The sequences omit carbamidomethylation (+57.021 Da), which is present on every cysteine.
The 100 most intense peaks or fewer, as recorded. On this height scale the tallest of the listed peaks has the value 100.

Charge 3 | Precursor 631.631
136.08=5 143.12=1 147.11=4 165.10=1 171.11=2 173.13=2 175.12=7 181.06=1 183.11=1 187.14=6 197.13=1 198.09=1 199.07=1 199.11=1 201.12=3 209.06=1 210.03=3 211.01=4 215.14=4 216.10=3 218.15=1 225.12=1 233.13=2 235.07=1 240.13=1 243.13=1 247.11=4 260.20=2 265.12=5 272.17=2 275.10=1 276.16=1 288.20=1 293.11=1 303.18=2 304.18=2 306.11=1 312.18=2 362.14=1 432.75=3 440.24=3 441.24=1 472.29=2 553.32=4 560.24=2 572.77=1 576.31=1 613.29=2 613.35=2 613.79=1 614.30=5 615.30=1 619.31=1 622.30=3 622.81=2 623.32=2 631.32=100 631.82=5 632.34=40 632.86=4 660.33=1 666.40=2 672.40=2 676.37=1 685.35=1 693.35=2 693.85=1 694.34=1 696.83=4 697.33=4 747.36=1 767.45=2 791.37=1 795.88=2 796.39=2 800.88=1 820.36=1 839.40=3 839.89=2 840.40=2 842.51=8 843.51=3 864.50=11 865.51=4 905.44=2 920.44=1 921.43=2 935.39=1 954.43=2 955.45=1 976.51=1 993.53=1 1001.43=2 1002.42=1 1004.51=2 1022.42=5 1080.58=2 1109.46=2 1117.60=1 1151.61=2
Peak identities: 175.12 [y1 +R], 312.18 [y2 +H], 440.24 [y3 +Q], 553.32 [y4 +L], 666.40 [y5 +L], 767.45 [y6 +T], 864.50 [y7 +P], 432.75 [y7++], 993.53 [y8 +E], 1080.58 [y9 +S], 1151.61 [y10 +A], 576.31 [y10++], 693.35 [y12++ +SM(+15.99)], 800.88 [y14++ +SQ], 293.11 [b2 +EY], 976.51 [y8-NH3], 275.10 [b2-H2O], 362.14 [b3-H2O], 265.12 [a2], 306.11 [internal SM(+15.99)A], 441.24 [internal EPTL], 136.08 [immonium Y], 693.85 [y12++ isotope], 865.51 [y7 isotope]
Match: EYSQSM(+15.99)ASEPTLLQHR - very strong, 99%
Chemical formula: C79H125N23O29S
Monoisotopic mass: 1891.8734 Da
Explained intensity: 18%
Bond coverage: 12 of 15
Organism: Mus musculus

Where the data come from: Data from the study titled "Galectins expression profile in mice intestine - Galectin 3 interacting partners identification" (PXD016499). The analysed material came from Mus musculus. The sample: strain: C57BL/6; material: jejunum enterocytes. Enzymatic digestion was performed using trypsin. Ions fragmented via HCD.